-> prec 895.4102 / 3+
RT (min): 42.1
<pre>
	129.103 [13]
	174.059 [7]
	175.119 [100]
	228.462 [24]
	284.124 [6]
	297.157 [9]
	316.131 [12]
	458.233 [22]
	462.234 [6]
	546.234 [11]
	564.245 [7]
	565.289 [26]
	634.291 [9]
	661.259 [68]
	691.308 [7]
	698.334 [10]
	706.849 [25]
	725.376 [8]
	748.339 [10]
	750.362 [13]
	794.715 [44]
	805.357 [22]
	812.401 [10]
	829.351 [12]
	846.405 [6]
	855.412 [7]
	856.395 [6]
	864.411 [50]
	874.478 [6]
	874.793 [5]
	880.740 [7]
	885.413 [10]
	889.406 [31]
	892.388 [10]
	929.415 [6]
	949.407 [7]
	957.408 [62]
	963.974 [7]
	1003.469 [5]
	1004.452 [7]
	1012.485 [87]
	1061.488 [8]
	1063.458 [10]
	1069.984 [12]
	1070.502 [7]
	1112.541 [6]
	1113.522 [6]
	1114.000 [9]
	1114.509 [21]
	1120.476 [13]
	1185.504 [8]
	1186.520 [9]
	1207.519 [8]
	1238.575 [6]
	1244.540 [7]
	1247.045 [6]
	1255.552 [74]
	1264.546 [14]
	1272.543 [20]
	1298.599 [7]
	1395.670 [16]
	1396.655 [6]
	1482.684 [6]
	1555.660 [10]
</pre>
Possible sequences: {"(ac)-MESRDPAQPMSPGEATQSGARPADR": "fairly confident, 90%"}
Theoretical neutral mass: 2683.2079 Da | Bonds covered: 11 of 24 | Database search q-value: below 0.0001 | From protein: Myb-binding protein 1A (MYBBP1A, Q9BQG0) | Residues: 1-25
Marked peaks:
<pre>
	129.103 [13] (unknown)
	174.059 [7] (b1)
	175.119 [100] (y1)
	228.462 [24] (unknown)
	284.124 [6] (internal DPA)
	297.157 [9] (internal PAQ)
	316.131 [12] (internal PMS)
	458.233 [22] (y4)
	462.234 [6] (unknown)
	546.234 [11] (b4)
	564.245 [7] (unknown)
	565.289 [26] (y11²⁺)
	634.291 [9] (unknown)
	661.259 [68] (b5)
	691.308 [7] (unknown)
	698.334 [10] (y14-NH3²⁺)
	706.849 [25] (y14²⁺)
	725.376 [8] (y7-NH3)
	748.339 [10] (unknown)
	750.362 [13] (y15²⁺)
	794.715 [44] (y23³⁺)
	805.357 [22] (unknown)
	812.401 [10] (y8-NH3)
	829.351 [12] (b7)
	846.405 [6] (unknown)
	855.412 [7] (y17-H2O²⁺)
	856.395 [6] (unknown)
	864.411 [50] (y17²⁺)
	874.478 [6] (unknown)
	874.793 [5] (unknown)
	880.740 [7] (unknown)
	885.413 [10] (unknown)
	889.406 [31] (prec-H2O³⁺)
	892.388 [10] (unknown)
	929.415 [6] (a8)
	949.407 [7] (unknown)
	957.408 [62] (b8)
	963.974 [7] (unknown)
	1003.469 [5] (y20-H2O²⁺)
	1004.452 [7] (unknown)
	1012.485 [87] (y20²⁺)
	1061.488 [8] (y21-NH3²⁺)
	1063.458 [10] (unknown)
	1069.984 [12] (y21²⁺)
	1070.502 [7] (unknown)
	1112.541 [6] (y11-NH3)
	1113.522 [6] (unknown)
	1114.000 [9] (b21²⁺)
	1114.509 [21] (b21²⁺ iso1)
	1120.476 [13] (unknown)
	1185.504 [8] (b10)
	1186.520 [9] (unknown)
	1207.519 [8] (unknown)
	1238.575 [6] (unknown)
	1244.540 [7] (a11)
	1247.045 [6] (b24-NH3²⁺)
	1255.552 [74] (b24²⁺)
	1264.546 [14] (unknown)
	1272.543 [20] (b11)
	1298.599 [7] (y13-NH3)
	1395.670 [16] (y14-NH3)
	1396.655 [6] (unknown)
	1482.684 [6] (y15-NH3)
	1555.660 [10] (b14)
</pre>

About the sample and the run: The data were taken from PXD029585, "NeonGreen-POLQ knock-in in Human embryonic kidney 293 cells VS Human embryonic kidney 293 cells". The sample was taken from Homo sapiens. Recorded for this sample: strain: HEK-293T; material: nuclear extract; extract: mNeonGreen-Trap immunoprecipitation. Enzyme: trypsin. Tandem mass spectra were obtained on Orbitrap Exploris 480 by means of HCD fragmentation.